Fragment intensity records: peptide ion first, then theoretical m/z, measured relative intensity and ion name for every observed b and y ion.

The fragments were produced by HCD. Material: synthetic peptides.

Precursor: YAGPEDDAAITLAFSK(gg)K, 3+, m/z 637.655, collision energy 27
147.113 30 y1
235.108 270 b2
292.129 70 b3
312.179 30 y4^2
347.698 30 y5^2
389.251 100 y2
404.240 60 y6^2
454.764 70 y7^2
476.283 300 y3
511.306 20 y8^2
518.225 20 b5
623.351 779 y4
633.251 30 b6
694.388 999 y5
697.370 10 y12^2
748.278 40 b7
761.891 10 y13^2
807.472 350 y6
810.417 150 y14^2
819.316 110 b8
838.928 370 y15^2
874.447 80 y16^2
890.353 400 b9
908.520 470 y7
1003.437 140 b10
1021.604 110 y8
1092.641 50 y9
1104.484 110 b11
1163.678 20 y10
1278.705 20 y11
1288.606 10 b13
1393.732 20 y12

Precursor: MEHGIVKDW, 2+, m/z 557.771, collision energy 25
205.097 160 y1
261.090 80 b2
320.124 180 y2
398.149 200 b3
427.730 999 y7^2
448.219 140 y3
455.171 40 b4
455.726 230 b8^2
492.251 100 y8^2
547.287 90 y4
568.255 160 b5
660.372 40 y5
667.323 160 b6
717.393 250 y6
795.418 80 b7
854.452 140 y7
910.445 100 b8
983.495 30 y8

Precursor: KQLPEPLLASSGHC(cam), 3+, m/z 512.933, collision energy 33
179.048 60 y1
234.152 10 b4^2
257.161 20 b2
298.674 70 b5^2
316.107 270 y2
347.200 120 b6^2
370.245 220 b3
373.129 160 y3
403.742 20 b7^2
460.161 210 y4
467.298 60 b4
471.229 40 y9^2
547.193 490 y5
596.340 999 b5
618.230 619 y6
693.393 70 b6
731.314 330 y7
806.477 490 b7
844.398 40 y8
919.561 50 b8
941.451 20 y9

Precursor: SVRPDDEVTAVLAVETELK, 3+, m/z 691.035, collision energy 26
147.113 60 y1
260.197 70 y2
343.209 20 b3
389.239 50 y3
400.183 30 b7^2
449.717 70 b8^2
451.763 70 y8^2
490.287 160 y4
500.241 290 b9^2
501.298 20 y9^2
535.759 490 b10^2
555.289 10 b5
585.293 629 b11^2
619.330 250 y5
641.836 250 b12^2
670.315 30 b6
677.354 170 b13^2
718.398 649 y6
726.888 30 b14^2
789.435 999 y7
799.358 200 b7
898.427 230 b8
902.519 719 y8
999.474 90 b9
1001.588 250 y9
1070.511 470 b10
1072.625 100 y10
1169.580 280 b11
1173.672 80 y11
1282.664 20 b12

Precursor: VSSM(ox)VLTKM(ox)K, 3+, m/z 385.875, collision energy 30
147.113 616 y1
187.108 300 b2
294.148 583 y2
318.691 33 y5^2
368.225 133 y6^2
421.175 383 b4
422.243 333 y3
441.743 466 y7^2
485.259 549 y8^2
523.291 882 y4
528.775 999 y9^2
636.375 966 y5
735.443 649 y6
882.479 100 y7

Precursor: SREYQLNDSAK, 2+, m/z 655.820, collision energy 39
147.113 629 y1
218.150 380 y2
244.140 90 b2
305.182 360 y3
332.656 100 b5^2
373.183 120 b3
389.198 40 b6^2
420.209 130 y4
503.733 70 b8^2
534.252 120 y5
536.246 250 b4
664.305 799 b5
777.389 290 b6
891.432 220 b7
938.458 20 y8
1006.459 999 b8
1093.491 200 b9
1164.528 80 b10

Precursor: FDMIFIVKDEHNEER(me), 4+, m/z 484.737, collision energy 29
189.135 90 y1
263.103 170 b2
318.177 80 y2
349.664 40 y5^2
394.143 40 b3
414.186 80 y6^2
447.220 60 y3
471.699 70 y7^2
477.241 150 y11^3
507.227 50 b4
514.935 150 y12^3
535.747 270 y8^2
558.615 70 y13^3
561.263 160 y4
585.281 509 y9^2
596.958 130 y14^3
641.823 450 y10^2
698.322 80 y5
715.357 999 y11^2
771.899 250 y12^2
827.364 70 y6
942.391 200 y7
1070.486 100 y8
1169.555 50 y9

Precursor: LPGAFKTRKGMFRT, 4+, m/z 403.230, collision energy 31
120.066 70 y1
276.167 20 y2
423.235 20 y3
424.573 50 y10^3
448.250 80 y7^2
467.259 320 y12^3
498.774 160 y8^2
499.610 999 y13^3
562.821 150 y9^2
611.297 30 y5
636.356 190 y10^2
671.874 170 y11^2
700.385 649 y12^2
739.392 20 y6

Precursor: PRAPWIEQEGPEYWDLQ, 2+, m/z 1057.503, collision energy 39
147.076 999 y1
254.161 659 b2
260.160 420 y2
325.198 290 b3
422.251 50 b4
554.283 40 b9^2
561.267 40 y4
582.793 70 b10^2
608.330 490 b5
631.320 50 b11^2
695.841 60 b12^2
721.414 569 b6
850.457 759 b7
927.926 50 b15^2
978.516 380 b8
1107.558 689 b9
1164.580 639 b10
1390.675 789 b12
1553.738 170 b13
1854.845 260 b15

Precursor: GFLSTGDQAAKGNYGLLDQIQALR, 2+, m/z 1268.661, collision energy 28
175.119 366 y1
205.097 83 b2
288.203 100 y2
318.181 117 b3
359.240 200 y3
405.213 67 b4
487.299 333 y4
600.383 166 y5
678.309 117 b7
728.441 999 y6
830.462 67 y15^2
843.468 316 y7
877.405 200 b9
930.010 383 y17^2
948.442 200 b10
956.552 216 y8
1066.558 216 y20^2
1076.537 216 b11
1110.074 283 y21^2
1126.658 416 y10
1133.559 133 b12
1166.616 133 y22^2
1247.601 183 b13
1289.721 233 y11
1460.786 932 y13
1588.881 333 y14
1659.918 350 y15
1730.955 133 y16
1808.881 150 b18
1859.013 67 y17

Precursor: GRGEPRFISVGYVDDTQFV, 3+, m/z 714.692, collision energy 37
118.086 90 y1
214.130 50 b2
265.155 370 y2
327.178 30 b6^2
400.194 350 b4
400.712 20 b7^2
457.254 30 b8^2
500.770 60 b9^2
550.304 70 b10^2
578.815 350 b11^2
653.348 20 b6
660.346 699 b12^2
709.881 240 b13^2
767.394 609 b14^2
824.908 999 b15^2
875.431 140 b16^2
939.461 190 b17^2

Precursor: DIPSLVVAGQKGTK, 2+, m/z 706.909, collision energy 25
229.118 24 b2
305.182 12 y3
500.811 12 y10^2
526.287 12 b5
592.854 999 y12^2
618.357 47 y6
625.356 35 b6
649.396 35 y13^2
689.394 71 y7
788.462 106 y8
887.531 94 y9
1000.615 24 y10
1087.647 24 y11
1184.700 71 y12

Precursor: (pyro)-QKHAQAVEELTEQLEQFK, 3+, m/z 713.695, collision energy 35
147.113 470 y1
240.134 120 b2
288.648 30 b5^2
294.181 889 y2
324.167 80 b6^2
332.687 20 y5^2
373.701 180 b7^2
377.193 100 b3
422.240 639 y3
438.222 220 b8^2
448.230 290 b4
502.743 519 b9^2
511.761 30 y8^2
551.282 999 y4
559.285 260 b10^2
568.303 30 y9^2
576.289 500 b5
609.809 110 b11^2
647.326 719 b6
664.366 949 y5
674.331 80 b12^2
738.360 40 b13^2
746.394 609 b7
792.425 639 y6
859.423 50 b15^2
875.437 500 b8
921.468 689 y7
923.453 30 b16^2
1004.480 879 b9
1022.515 959 y8
1117.564 270 b10
1135.599 190 y9
1218.611 50 b11
1264.642 90 y10
1347.654 40 b12
1393.685 40 y11
1475.713 30 b13